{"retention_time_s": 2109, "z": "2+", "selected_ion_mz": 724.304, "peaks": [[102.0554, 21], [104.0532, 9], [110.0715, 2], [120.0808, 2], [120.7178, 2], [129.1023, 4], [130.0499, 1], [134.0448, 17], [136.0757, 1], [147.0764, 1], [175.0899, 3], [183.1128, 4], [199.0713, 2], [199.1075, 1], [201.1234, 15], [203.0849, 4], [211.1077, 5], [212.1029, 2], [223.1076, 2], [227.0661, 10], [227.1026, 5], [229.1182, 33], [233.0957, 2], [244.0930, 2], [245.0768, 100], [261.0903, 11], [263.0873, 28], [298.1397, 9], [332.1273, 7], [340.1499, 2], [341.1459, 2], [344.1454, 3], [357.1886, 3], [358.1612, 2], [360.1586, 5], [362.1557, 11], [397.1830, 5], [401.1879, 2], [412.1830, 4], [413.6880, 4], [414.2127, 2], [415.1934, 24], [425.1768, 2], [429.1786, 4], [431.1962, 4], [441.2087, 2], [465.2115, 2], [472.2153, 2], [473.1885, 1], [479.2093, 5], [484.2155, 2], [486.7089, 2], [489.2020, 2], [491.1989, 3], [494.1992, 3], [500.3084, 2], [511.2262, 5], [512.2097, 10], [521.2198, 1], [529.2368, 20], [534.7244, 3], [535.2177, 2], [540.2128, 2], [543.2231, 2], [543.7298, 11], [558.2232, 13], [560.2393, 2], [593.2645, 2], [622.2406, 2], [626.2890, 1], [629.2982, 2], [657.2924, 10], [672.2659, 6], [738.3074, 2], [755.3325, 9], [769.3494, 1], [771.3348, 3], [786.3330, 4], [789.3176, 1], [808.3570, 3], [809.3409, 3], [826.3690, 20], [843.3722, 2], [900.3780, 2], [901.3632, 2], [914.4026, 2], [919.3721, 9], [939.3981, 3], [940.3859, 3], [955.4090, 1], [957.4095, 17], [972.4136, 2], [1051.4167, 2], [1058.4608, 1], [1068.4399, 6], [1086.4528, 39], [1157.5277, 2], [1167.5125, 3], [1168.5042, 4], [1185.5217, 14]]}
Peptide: DGK[+114.0429]NPEAMEVED
Estimated probability: 99%
Competing matches: none found
Theoretical neutral mass: 1446.5933 Da
Share of listed intensity explained: 87%
Bond coverage: 9 of 11
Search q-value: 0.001
Neutral mass: 1446.593 Da
Residues the ladder does not order: D1-K3
Assigned peaks:
immonium E	102.0554
immonium M	104.0532
y1	134.0448
internal-AM-CO	175.0899
internal-PE-CO	199.1075
internal-EV-CO	201.1234
internal-AM	203.0849
internal-EV-H2O	211.1077
internal-NP	212.1029
internal-PE	227.1026
internal-EV	229.1182
internal-ME-CO	233.0957
y2-H2O	245.0768
internal-ME	261.0903
y2	263.0873
internal-PEA	298.1397
internal-EAM	332.1273
internal-EVE-H2O	340.1499
internal-NPE	341.1459
y3-H2O	344.1454
internal-K[+114.0429]N	357.1886
internal-EVE	358.1612
internal-MEV	360.1586
y3	362.1557
b3-H2O	397.1830
internal-NPEA	412.1830
b7^2	413.6880
internal-GK[+114.0429]N	414.2127
b3	415.1934
internal-PEAM	429.1786
internal-AMEV	431.1962
y4-H2O	473.1885
b8^2	479.2093
internal-MEVE	489.2020
y4	491.1989
b4-H2O	511.2262
b4-NH3	512.2097
b4	529.2368
b9-H2O^2	534.7244
b9-NH3^2	535.2177
b9^2	543.7298
internal-PEAME	558.2232
b10^2	593.2645
y5	622.2406
b5	626.2890
internal-PEAMEV	657.2924
b6-NH3	738.3074
b6	755.3325
b7-H2O	808.3570
b7-NH3	809.3409
b7	826.3690
y8-H2O	901.3632
y8	919.3721
b8-H2O	939.3981
b8-NH3	940.3859
b8	957.4095
a9	1058.4608
b9-H2O	1068.4399
b9	1086.4528
a10	1157.5277
b10-H2O	1167.5125
b10-NH3	1168.5042
b10	1185.5217

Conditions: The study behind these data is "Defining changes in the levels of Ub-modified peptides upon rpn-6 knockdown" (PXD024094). The sample analysed here came from Caenorhabditis elegans. Recorded for this sample: material: whole worms; genotype: wild type; time: day 5 of adulthood; extract: diGly (K-ε-GG) peptide enrichment; treatment: vector RNAi (control). The protease here was trypsin. For these measurements the instrument was Q Exactive HF and fragmentation was done by HCD.